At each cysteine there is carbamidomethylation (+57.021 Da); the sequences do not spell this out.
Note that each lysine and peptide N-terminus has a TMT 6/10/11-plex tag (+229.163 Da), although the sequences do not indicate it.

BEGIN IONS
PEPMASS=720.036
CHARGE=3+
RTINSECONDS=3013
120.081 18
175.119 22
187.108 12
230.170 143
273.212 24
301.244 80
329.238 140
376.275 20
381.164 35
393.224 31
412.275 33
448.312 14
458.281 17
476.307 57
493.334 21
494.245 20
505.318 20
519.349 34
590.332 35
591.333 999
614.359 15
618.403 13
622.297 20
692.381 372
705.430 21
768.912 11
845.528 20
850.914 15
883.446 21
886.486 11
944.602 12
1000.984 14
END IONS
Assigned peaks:
mz,ion
175.119,y1
393.224,y3
622.297,y5
850.914,y15 2+
458.281,b2
886.486,b6
120.081,imm(F)
230.170,tag ion
Plausible peptides:
1. IDLSNNLISSIDNDAFR with a sodium ion in place of a proton (+21.982 Da) (unlocalised) (low)

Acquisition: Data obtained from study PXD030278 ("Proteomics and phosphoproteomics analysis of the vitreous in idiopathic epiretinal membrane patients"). Species of origin: Homo sapiens. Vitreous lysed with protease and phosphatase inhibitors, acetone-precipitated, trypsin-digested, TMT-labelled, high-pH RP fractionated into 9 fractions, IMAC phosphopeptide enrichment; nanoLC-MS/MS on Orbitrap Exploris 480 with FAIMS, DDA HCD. The peptides come from proteins digested with trypsin. Measured on Orbitrap Exploris 480 (HCD).